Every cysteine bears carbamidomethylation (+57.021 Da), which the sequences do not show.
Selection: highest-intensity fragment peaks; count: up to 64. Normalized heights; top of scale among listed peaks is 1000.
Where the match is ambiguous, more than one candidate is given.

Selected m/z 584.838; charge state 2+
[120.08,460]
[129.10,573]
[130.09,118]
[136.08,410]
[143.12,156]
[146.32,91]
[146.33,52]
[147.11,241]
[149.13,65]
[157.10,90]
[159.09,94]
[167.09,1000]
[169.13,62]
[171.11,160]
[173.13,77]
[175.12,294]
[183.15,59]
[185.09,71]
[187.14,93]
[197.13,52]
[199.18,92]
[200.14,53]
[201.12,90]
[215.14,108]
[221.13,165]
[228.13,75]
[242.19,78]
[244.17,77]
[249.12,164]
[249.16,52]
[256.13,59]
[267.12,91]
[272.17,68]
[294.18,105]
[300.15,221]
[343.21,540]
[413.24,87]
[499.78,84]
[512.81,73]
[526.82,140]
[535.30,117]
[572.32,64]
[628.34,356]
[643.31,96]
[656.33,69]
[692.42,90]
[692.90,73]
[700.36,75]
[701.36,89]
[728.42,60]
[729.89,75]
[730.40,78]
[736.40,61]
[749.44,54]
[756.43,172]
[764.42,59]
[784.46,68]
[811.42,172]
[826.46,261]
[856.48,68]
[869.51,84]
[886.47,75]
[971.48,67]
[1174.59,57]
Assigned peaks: {"y1 +R": 175.12, "y3 +PA": 343.21, "y6 +GLD": 628.34, "y7 +K": 756.43, "y8 +L": 869.51, "y9²⁺ +E": 499.78, "y10²⁺ +A": 535.30, "b2 +VA": 171.11, "b3 +E": 300.15, "b4 +L": 413.24, "b8": 826.46, "a2": 143.12}
Leading candidate: VAELKGLDPAR (prob. 99%)
Mods: none
Calculated monoisotopic mass: 1167.6612 Da
Backbone bonds with an ion: 7 of 10
Source protein: Malate dehydrogenase, mitochondrial (MDH2, P40926)
Location: 181-191
Cleavage: one end was not made by the enzyme

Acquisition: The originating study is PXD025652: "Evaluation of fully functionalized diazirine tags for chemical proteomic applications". Organism: Homo sapiens. The proteins underwent trypsin digestion. The mass spectrometer used was Orbitrap Fusion Lumos, with HCD as the fragmentation method.